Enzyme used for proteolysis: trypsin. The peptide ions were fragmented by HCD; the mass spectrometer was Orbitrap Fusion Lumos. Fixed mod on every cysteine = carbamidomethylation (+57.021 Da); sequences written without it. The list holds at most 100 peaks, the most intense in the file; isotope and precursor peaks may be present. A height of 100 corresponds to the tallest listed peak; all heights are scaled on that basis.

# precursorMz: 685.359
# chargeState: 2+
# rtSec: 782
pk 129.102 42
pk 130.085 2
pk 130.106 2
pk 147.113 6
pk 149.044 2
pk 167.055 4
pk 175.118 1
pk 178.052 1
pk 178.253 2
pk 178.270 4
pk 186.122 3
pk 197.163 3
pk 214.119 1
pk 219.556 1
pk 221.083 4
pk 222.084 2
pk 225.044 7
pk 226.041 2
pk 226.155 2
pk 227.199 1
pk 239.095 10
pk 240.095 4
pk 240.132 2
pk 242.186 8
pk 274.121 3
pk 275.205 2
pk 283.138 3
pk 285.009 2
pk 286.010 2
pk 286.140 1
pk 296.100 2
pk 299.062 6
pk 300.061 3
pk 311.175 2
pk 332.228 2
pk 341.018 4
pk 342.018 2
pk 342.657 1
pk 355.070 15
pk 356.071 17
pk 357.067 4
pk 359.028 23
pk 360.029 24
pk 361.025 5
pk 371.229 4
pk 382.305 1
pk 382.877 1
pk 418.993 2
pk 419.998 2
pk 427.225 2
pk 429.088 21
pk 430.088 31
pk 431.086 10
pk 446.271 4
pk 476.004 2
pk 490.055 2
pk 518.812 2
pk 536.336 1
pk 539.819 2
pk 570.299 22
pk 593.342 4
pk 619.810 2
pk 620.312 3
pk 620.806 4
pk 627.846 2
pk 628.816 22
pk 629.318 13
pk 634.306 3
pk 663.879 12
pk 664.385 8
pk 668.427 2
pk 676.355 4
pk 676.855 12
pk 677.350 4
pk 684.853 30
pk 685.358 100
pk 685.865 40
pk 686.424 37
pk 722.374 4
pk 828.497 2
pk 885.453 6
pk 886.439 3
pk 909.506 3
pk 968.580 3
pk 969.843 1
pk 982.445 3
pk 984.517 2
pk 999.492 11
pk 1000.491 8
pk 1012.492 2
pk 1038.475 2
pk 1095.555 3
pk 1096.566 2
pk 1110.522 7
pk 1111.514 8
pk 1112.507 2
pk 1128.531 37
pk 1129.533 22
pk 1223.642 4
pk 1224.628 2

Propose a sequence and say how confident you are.
1. IKENYEFNGKK | high, 99%

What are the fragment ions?
129.102,y1-18
130.085,y1-17
130.106,y1-18 M+1
147.113,y1
242.186,b2
275.205,y2
332.228,y3
371.229,b3
446.271,y4
593.342,y5
619.810,y10-18^2+
620.312,y10-17^2+
628.816,y10^2+
629.318,y10^2+ M+1
676.355,precursor-18^2+
676.855,precursor-17^2+
685.358,precursor^2+
685.865,precursor^2+ M+1
722.374,y6
885.453,y7
982.445,y8-17
999.492,y8
1000.491,y8 M+1
1038.475,b8
1110.522,y9-18
1111.514,y9-17
1112.507,y9-17 M+1
1128.531,y9
1129.533,y9 M+1

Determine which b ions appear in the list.
b2, b3 and b8.

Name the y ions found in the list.
y1, y2, y3, y4, y5, y6, y7, y8, y9 and y10.

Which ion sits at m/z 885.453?
Ion y7 is the peak at m/z 885.453: the last 7 residues (YEFNGKK), charge 1+.

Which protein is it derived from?
Long-chain fatty acid transport protein 2 (Slc27a2, O35488), residues 531 to 541.